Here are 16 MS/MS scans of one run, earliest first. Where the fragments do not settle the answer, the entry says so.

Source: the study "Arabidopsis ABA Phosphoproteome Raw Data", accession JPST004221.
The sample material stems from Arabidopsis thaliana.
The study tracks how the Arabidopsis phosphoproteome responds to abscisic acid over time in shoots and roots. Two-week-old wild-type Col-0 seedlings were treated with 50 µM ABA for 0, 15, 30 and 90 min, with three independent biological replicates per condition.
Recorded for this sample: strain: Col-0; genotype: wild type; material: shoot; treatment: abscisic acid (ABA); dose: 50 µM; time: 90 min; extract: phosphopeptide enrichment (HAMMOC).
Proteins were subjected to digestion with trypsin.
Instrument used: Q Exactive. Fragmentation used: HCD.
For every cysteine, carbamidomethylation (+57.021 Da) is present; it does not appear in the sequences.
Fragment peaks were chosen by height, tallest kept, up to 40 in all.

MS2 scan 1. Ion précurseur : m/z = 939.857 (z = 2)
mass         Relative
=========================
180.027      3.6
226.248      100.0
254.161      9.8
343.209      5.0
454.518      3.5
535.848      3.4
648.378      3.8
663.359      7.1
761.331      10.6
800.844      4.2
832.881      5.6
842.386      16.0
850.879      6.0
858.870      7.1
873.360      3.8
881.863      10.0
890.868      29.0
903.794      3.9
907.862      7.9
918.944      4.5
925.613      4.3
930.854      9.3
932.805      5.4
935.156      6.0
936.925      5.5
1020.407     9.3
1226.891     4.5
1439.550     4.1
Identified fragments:
343.209	y3 +PAR
761.331	y7
254.161	b2 +RP
663.359	y7-H3PO4
1020.407	b10-H3PO4
890.868	p-H3PO4++
907.862	p-CH4SO++
930.854	p-H2O++
Best match: RPSSDSM[+15.9949]SSS[+79.9663]PPGS[+79.9663]PAR (outside chance, 35%); else RPS[+79.9663]SDSM[+15.9949]SSSPPGS[+79.9663]PAR (outside chance, 5%); else RPSS[+79.9663]DSM[+15.9949]SSSPPGS[+79.9663]PAR (outside chance, 5%)
The site of the modification is ambiguous.

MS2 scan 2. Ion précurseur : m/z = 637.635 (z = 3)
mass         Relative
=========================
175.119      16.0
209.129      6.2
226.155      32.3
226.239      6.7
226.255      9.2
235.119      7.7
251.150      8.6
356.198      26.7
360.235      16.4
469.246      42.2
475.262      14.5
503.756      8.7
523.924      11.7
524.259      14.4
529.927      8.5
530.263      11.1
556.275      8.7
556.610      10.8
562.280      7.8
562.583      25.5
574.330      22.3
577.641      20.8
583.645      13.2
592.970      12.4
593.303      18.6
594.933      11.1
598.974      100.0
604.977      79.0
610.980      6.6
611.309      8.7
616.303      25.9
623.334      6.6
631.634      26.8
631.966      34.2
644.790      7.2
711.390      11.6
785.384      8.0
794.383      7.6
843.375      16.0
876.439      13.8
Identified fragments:
175.119	y1 +R
360.235	y3 +GK
475.262	y4 +D
574.330	y5 +V
711.390	y6 +H
356.198	y6++
469.246	y8++ +PE
644.790	y11++ +PSS[+79.9663]
843.375	y14++ +HLM[+15.9949]
562.583	y14+++
226.155	b2 +KP
623.334	b5 +HLM[+15.9949]
503.756	y9-H3PO4++
794.383	y14-H3PO4++
209.129	b2-NH3
876.439	b8-H3PO4
604.977	p-H3PO4+++
616.303	p-CH4SO+++
631.634	p-H2O+++
631.966	p-NH3+++
235.119	int PH
251.150	int HL
Best match: KPHLM[+15.9949]PSS[+79.9663]PEHVDGKR (probable, 95%)

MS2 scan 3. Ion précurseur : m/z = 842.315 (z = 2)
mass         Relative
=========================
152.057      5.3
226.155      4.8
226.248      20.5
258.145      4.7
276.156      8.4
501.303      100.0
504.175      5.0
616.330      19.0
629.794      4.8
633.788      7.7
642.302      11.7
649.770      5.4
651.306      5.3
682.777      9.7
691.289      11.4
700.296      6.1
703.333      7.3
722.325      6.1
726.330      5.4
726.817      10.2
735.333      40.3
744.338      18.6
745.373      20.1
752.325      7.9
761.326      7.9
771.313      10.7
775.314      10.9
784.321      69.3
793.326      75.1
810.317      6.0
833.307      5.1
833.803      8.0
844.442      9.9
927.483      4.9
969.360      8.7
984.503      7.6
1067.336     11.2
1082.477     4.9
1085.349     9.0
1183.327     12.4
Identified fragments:
276.156	y2 +EK
501.303	y4 +PK
616.330	y5 +D
745.373	y6 +E
844.442	y7 +V
1082.477	y9 +GT[+79.9663]
1183.327	b10
258.145	y2-H2O
927.483	y8-H3PO4
984.503	y9-H3PO4
649.770	y11-H3PO4++
700.296	y12-H3PO4++
504.175	b5-H3PO4
1085.349	b10-H3PO4
793.326	p-H3PO4++
810.317	p-CH4SO++
833.307	p-H2O++
833.803	p-NH3++
226.155	int PK
Best match: DATS[+79.9663]M[+15.9949]GT[+79.9663]VEDPKEK (probable, 95%)

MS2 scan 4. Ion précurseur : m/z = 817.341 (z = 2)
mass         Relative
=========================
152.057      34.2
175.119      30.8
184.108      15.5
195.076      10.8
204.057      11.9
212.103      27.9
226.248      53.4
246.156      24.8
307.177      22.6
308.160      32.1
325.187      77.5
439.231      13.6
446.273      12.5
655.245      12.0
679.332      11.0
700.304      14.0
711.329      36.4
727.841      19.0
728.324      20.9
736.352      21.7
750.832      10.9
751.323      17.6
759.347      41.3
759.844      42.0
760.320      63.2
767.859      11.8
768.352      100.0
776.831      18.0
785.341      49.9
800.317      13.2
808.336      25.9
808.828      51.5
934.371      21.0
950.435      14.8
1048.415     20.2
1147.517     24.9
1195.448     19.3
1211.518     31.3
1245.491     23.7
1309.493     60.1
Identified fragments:
175.119	y1 +R
246.156	y2 +A
446.273	y4 +SL
1048.415	y9
1195.448	y10 +M[+15.9949]
1309.493	y11 +N
655.245	y11++
760.320	y13++ +PI
212.103	b2 +NP
325.187	b3 +I
439.231	b4 +N
700.304	b6 +M[+15.9949]N
934.371	b8 +SM[+15.9949]
950.435	y9-H3PO4
1211.518	y11-H3PO4
1245.491	y11-CH4SO
711.329	y13-H3PO4++
728.324	y13-CH4SO++
195.076	b2-NH3
307.177	b3-H2O
308.160	b3-NH3
184.108	a2
768.352	p-H3PO4++
785.341	p-CH4SO++
808.336	p-H2O++
808.828	p-NH3++
Best match: NPINM[+15.9949]NSM[+15.9949]SS[+79.9663]SLAR (uncertain, 50%); else NPINM[+15.9949]NSM[+15.9949]S[+79.9663]SSLAR (outside chance, 35%); else NPINM[+15.9949]NSM[+15.9949]SSS[+79.9663]LAR (outside chance, 5%)
The site of the modification is ambiguous.

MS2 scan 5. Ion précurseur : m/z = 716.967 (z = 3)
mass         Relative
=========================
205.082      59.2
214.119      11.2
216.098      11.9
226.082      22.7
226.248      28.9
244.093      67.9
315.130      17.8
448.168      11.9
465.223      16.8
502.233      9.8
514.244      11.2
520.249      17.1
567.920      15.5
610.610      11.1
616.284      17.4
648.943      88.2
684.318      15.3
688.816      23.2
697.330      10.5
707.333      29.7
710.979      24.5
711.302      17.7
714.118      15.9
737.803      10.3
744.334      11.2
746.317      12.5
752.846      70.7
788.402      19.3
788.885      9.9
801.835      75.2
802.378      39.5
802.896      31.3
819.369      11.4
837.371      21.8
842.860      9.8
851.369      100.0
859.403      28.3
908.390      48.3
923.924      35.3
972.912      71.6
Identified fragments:
205.082	y2 +AD
448.168	y4 +NE
788.402	b6
737.803	b12++
801.835	b13++ +Q
851.369	b14++ +V
908.390	b15++ +N
972.912	b16++ +E
688.816	b12-H3PO4++
752.846	b13-H3PO4++
802.378	b14-H3PO4++
842.860	b14-NH3++
859.403	b15-H3PO4++
923.924	b16-H3PO4++
214.119	int VN
216.098	int EN-CO
226.082	int EN-H2O
244.093	int EN
315.130	int NEA
Best match: KM[+15.9949]ENLRPYSGS[+79.9663]DQVNEAD (uncertain, 55%); else KM[+15.9949]ENLRPYS[+79.9663]GSDQVNEAD (outside chance, 35%)
The site of the modification is ambiguous.

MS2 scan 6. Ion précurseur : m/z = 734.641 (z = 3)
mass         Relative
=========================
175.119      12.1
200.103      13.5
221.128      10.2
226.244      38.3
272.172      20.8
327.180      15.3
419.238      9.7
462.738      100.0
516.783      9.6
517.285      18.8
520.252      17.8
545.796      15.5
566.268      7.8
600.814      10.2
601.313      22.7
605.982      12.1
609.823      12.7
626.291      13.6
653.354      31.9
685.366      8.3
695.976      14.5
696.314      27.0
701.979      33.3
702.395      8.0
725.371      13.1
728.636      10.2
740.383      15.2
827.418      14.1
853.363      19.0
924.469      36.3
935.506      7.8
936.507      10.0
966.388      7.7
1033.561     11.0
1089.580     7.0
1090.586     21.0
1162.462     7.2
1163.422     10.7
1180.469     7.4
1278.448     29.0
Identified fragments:
175.119	y1 +R
272.172	y2 +P
419.238	y3 +F
653.354	y5 +PH
327.180	y5++
740.383	y6 +S
827.418	y7 +S
924.469	y8 +P
462.738	y8++
520.252	y9++ +D
626.291	y11++ +PD
966.388	y17++
200.103	b3 +GAA
566.268	b7
1163.422	b12
1278.448	b13 +D
853.363	b10-H3PO4
1180.469	b13-H3PO4
701.979	p-H3PO4+++
728.636	p-H2O+++
Best match: GAAASAHMSS[+79.9663]PDDPSSPHFPR (favoured, 75%); else GAAASAHMS[+79.9663]SPDDPSSPHFPR (outside chance, 20%)
The site of the modification is ambiguous.

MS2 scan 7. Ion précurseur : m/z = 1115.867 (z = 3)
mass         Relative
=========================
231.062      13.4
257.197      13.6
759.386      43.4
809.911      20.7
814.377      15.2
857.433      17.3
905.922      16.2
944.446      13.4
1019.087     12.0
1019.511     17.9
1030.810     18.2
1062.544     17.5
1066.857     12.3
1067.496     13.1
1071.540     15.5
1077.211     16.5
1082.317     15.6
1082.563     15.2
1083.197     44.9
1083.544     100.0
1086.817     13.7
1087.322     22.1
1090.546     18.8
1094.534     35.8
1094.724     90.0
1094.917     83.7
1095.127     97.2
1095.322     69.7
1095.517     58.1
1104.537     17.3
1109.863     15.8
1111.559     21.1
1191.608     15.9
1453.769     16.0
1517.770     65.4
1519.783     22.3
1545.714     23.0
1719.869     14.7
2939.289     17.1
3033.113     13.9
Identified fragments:
1019.511	y9
1090.546	y10 +A
1191.608	y11 +T
1517.770	y14 +PTQ
759.386	y14++
809.911	y15++ +T
1719.869	y16 +T
257.197	b2 +KK
1095.517	b10
1453.769	y14-CH4SO
905.922	b18-H2O++
1083.197	p-H3PO4+++
1094.534	p-CH4SO+++
1109.863	p-H2O+++
Best match: KKPEAS[+79.9663]LSSSSSSGNVTTPTQTASTSHLM[+15.9949]TVK (outside chance, 15%); else KKPEASLS[+79.9663]SSSSSGNVTTPTQTASTSHLM[+15.9949]TVK (outside chance, 15%); else KKPEASLSS[+79.9663]SSSSGNVTTPTQTASTSHLM[+15.9949]TVK (outside chance, 15%); else KKPEASLSSS[+79.9663]SSSGNVTTPTQTASTSHLM[+15.9949]TVK (outside chance, 10%)
The site of the modification is ambiguous.

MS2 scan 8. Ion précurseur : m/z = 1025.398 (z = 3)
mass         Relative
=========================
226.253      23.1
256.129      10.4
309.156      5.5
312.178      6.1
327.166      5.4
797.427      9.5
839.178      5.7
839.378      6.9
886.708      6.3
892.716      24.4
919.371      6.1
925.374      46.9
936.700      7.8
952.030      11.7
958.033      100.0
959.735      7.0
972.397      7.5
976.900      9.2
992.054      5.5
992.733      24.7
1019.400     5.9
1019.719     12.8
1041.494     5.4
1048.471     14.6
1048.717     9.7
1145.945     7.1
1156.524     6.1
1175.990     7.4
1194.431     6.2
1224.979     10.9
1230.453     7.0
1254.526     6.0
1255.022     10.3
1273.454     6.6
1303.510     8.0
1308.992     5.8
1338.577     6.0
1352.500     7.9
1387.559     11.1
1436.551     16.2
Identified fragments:
312.178	y2 +HR
797.427	y6
1041.494	y8 +ED
1156.524	y9 +D
1194.431	y18++
1273.454	y20++ +SA
1308.992	y21++ +A
1352.500	y22++ +S
1436.551	y24++ +PA
958.033	y24+++
1254.526	y10-NH3
1303.510	y22-H3PO4++
1387.559	y24-H3PO4++
992.733	p-H3PO4+++
1019.400	p-H2O+++
1019.719	p-NH3+++
256.129	int PAS
327.166	int PASA
Best match: TTPASASASYFHTM[+15.9949]S[+79.9663]S[+79.9663]DDEDEKEVHR (outside chance, 15%); else TTPASASAS[+79.9663]YFHTM[+15.9949]S[+79.9663]SDDEDEKEVHR (outside chance, 15%); else TTPASASAS[+79.9663]YFHTM[+15.9949]SS[+79.9663]DDEDEKEVHR (outside chance, 15%); else TTPASASAS[+79.9663]YFHT[+79.9663]M[+15.9949]SSDDEDEKEVHR (outside chance, 5%)
The site of the modification is ambiguous.

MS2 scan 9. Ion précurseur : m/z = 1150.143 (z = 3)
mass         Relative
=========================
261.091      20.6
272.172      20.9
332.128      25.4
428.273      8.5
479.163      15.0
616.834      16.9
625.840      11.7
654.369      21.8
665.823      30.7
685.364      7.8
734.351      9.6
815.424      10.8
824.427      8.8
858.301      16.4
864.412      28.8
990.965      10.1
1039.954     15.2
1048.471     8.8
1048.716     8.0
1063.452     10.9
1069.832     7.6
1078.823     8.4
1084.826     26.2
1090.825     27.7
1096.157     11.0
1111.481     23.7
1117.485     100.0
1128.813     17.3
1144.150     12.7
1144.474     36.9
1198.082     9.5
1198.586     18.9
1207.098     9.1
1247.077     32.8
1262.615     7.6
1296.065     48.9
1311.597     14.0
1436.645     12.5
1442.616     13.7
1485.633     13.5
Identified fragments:
272.172	y2 +PR
428.273	y3 +R
654.369	y5 +PE
665.823	y11++
734.351	y12++ +H
864.412	y14++ +PY
1039.954	y17++ +PSS[+79.9663]
1296.065	y22++
1485.633	y25++ +SYE
1063.452	y27+++ +AM[+15.9949]
261.091	b2 +ME
332.128	b3 +A
479.163	b4 +M[+15.9949]
858.301	b7 +SYE
616.834	y11-H3PO4++
685.364	y12-H3PO4++
815.424	y14-H3PO4++
990.965	y17-H3PO4++
1247.077	y22-H3PO4++
1311.597	y23-H3PO4++
1436.645	y25-H3PO4++
1117.485	p-H3PO4+++
1128.813	p-CH4SO+++
1144.150	p-H2O+++
1144.474	p-NH3+++
Best match: MEAM[+15.9949]SYEPETNAPSS[+79.9663]PYHPAGNRT[+79.9663]PERPR (favoured, 80%); else MEAM[+15.9949]SYEPETNAPS[+79.9663]SPYHPAGNRT[+79.9663]PERPR (outside chance, 5%)
The site of the modification is ambiguous.

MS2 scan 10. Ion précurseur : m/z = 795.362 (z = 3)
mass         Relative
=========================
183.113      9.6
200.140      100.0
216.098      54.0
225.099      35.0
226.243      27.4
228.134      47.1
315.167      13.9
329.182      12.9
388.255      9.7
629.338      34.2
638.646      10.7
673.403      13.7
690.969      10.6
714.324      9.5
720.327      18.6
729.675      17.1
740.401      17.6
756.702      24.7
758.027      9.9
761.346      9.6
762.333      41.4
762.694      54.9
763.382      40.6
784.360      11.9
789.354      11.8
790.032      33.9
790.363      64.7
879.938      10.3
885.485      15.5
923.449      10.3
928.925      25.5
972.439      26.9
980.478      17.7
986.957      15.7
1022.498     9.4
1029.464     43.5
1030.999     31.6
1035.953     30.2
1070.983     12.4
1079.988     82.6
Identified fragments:
629.338	y6
315.167	y6++
225.099	b2 +SH
740.401	y7-NH3
762.694	p-H3PO4+++
789.354	p-H2O+++
Best match: SHSGELSGLSQT[+79.9663]S[+79.9663]PVKPGSVNR (outside chance, 15%); else SHSGELSGLS[+79.9663]QTS[+79.9663]PVKPGSVNR (outside chance, 15%); else SHSGELS[+79.9663]GLSQTS[+79.9663]PVKPGSVNR (outside chance, 5%); else SHS[+79.9663]GELSGLSQTS[+79.9663]PVKPGSVNR (outside chance, 5%)
The site of the modification is ambiguous.

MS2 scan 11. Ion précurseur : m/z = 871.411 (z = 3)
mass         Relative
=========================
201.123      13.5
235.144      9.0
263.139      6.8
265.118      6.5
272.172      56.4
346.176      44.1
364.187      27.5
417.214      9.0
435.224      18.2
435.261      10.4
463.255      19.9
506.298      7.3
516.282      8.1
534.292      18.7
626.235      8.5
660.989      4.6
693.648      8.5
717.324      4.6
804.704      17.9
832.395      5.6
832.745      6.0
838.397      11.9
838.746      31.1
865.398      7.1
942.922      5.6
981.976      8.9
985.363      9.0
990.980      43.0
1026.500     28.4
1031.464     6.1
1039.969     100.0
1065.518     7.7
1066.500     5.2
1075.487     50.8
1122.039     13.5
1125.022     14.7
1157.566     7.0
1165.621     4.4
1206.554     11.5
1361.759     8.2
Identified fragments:
272.172	y2 +PR
985.363	y9
626.235	y11++ +HE
942.922	y17++
1039.969	y19++ +PP
1075.487	y20++ +A
1125.022	y21++ +V
1206.554	y22++ +Y
804.704	y22+++
201.123	b2 +VT
364.187	b3 +Y
463.255	b4 +V
534.292	b5 +A
1361.759	b13
990.980	y19-H3PO4++
1031.464	y19-NH3++
1026.500	y20-H3PO4++
1157.566	y22-H3PO4++
346.176	b3-H2O
516.282	b5-H2O
1122.039	b22-H3PO4++
435.261	a4
506.298	a5
838.746	p-H3PO4+++
865.398	p-H2O+++
235.144	int YV-CO
263.139	int YV
265.118	int TY
435.224	int TYVA
Best match: VTYVAPPRPPSPVHEGSEEGSS[+79.9663]PR (probable, 85%)

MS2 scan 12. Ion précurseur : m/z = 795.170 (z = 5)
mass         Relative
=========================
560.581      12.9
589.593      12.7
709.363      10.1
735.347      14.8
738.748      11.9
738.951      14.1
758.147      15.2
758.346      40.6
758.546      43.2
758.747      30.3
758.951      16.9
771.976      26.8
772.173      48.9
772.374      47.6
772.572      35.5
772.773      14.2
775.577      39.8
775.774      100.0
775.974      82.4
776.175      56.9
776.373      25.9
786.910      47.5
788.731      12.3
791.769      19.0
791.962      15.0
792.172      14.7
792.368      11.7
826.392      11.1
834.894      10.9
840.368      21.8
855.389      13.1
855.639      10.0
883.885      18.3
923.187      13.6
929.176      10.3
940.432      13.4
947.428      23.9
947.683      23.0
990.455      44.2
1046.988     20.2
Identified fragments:
840.368	y15++
560.581	y15+++
883.885	y16++ +S
589.593	y16+++
940.432	y17++ +L
758.147	y35^5
709.363	b8
990.455	b19++
1046.988	b20++ +I
834.894	y16-H3PO4++
775.577	p-H3PO4^5
791.769	p-NH3^5
758.346	y35^5 iso1
758.546	y35^5 iso2
758.747	y35^5 iso3
775.774	p-H3PO4^5 iso1
775.974	p-H3PO4^5 iso2
776.175	p-H3PO4^5 iso3
Best match: GKPGQSPGPVSEENQKDDEILSPAHLTGESSS[+79.9663]DKENK (outside chance, 20%); else GKPGQSPGPVSEENQKDDEILSPAHLTGES[+79.9663]SSDKENK (outside chance, 20%); else GKPGQSPGPVSEENQKDDEILSPAHLTGESS[+79.9663]SDKENK (outside chance, 15%)
The site of the modification is ambiguous.

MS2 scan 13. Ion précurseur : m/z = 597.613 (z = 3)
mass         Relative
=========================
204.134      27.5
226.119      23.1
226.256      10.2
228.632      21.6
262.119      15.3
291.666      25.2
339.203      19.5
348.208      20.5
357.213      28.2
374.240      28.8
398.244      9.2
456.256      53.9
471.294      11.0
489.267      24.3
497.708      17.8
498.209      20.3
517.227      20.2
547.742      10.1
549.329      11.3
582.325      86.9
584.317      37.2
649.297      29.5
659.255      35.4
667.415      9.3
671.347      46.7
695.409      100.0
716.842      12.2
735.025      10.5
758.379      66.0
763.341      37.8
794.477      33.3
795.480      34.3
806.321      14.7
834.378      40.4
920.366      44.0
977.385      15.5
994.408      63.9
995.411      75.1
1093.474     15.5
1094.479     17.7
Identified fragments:
456.256	y4
228.632	y4++
584.317	y6 +GA
671.347	y7 +S
758.379	y8 +S
659.255	b6
806.321	b7 +F
920.366	b8 +N
517.227	b9++ +I
226.119	int GAP
Best match: HGTS[+79.9663]PVFNISSGAPPSR (favoured, 80%); else HGT[+79.9663]SPVFNISSGAPPSR (outside chance, 10%)
The site of the modification is ambiguous.

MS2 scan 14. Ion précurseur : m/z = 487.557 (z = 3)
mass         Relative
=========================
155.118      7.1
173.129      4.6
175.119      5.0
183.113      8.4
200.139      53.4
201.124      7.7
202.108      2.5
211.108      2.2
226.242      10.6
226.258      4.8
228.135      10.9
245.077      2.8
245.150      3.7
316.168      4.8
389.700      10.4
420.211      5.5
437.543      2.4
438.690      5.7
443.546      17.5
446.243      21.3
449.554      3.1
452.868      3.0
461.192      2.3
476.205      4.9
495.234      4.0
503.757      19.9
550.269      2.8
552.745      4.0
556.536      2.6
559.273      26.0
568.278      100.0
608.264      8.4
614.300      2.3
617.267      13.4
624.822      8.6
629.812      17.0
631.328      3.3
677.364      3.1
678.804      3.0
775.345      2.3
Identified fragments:
175.119	y1 +R
438.690	y7++
495.234	y8++ +I
552.745	y9++ +D
617.267	y10++ +E
228.135	b2 +NI
631.328	y6-H3PO4
316.168	y6-H3PO4++
389.700	y7-H3PO4++
446.243	y8-H3PO4++
503.757	y9-H3PO4++
568.278	y10-H3PO4++
608.264	y10-H2O++
624.822	y11-H3PO4++
211.108	b2-NH3
200.139	a2
245.077	int ED
Best match: NIEDIFS[+79.9663]SGSRR (uncertain, 40%); else NIEDIFSS[+79.9663]GSRR (outside chance, 30%); else NIEDIFSSGS[+79.9663]RR (outside chance, 25%)
The site of the modification is ambiguous.

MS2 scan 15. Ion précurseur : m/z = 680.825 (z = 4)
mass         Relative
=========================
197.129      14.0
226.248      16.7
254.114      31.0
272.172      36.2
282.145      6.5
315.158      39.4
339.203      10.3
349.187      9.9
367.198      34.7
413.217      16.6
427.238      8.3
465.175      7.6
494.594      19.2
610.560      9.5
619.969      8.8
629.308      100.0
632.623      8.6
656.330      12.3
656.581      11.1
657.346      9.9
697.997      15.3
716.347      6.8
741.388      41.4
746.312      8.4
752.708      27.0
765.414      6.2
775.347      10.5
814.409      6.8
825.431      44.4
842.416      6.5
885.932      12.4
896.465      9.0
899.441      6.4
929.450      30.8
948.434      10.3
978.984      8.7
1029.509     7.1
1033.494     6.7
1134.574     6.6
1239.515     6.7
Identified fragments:
272.172	y2 +PR
629.308	y5 +PME
315.158	y5++
825.431	y7 +PV
413.217	y7++
896.465	y8 +A
1134.574	y10 +TH
741.388	y13++ +PHL
494.594	y13+++
842.416	y15++ +SD
885.932	y16++ +S
929.450	y17++ +S
619.969	y17+++
978.984	y18++ +V
1029.509	y19++ +T
752.708	y21+++ +PT
465.175	b4
1239.515	b12
948.434	b18++
632.623	b18+++
697.997	b20+++ +PV
254.114	b3-H3PO4
367.198	b4-H3PO4
746.312	b7-H2O
765.414	b8-H3PO4
899.441	b18-H3PO4++
656.330	p-H3PO4++++
197.129	int PV
657.346	int PHLTHA
656.581	p-H3PO4++++ iso1
Best match: S[+79.9663]PSLPTTVSSSDPHLTHAPVPMEPR (favoured, 80%); else SPS[+79.9663]LPTTVSSSDPHLTHAPVPMEPR (outside chance, 20%)
The site of the modification is ambiguous.

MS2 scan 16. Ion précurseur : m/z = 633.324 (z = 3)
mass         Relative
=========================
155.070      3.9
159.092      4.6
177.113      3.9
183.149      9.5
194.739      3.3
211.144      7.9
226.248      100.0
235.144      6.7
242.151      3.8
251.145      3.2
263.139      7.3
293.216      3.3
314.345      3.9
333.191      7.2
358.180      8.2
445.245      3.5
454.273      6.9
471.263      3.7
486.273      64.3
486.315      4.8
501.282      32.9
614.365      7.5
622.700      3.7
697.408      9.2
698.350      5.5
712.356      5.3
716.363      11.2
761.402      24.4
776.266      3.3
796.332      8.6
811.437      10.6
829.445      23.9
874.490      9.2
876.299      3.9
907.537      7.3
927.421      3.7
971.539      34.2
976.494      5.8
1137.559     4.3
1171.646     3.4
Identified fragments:
333.191	y2 +WK
501.282	y4 +PA
251.145	y4++
614.365	y5 +I
761.402	y6 +M[+15.9949]
874.490	y7 +L
971.539	y8 +P
486.273	y8++
1171.646	y10 +SL
263.139	b2 +VY
927.421	b8
1137.559	b10 +PL
697.408	y6-CH4SO
907.537	y8-CH4SO
454.273	y8-CH4SO++
445.245	b4-H3PO4
716.363	b7-H3PO4
796.332	b7-H2O
829.445	b8-H3PO4
235.144	a2
183.149	int LP-CO
211.144	int LP
358.180	int PLM[+15.9949]
471.263	int LPLM[+15.9949]
159.092	Imm-W
Best match: VYLS[+79.9663]PSSLPLM[+15.9949]IPAWK (probable, 95%)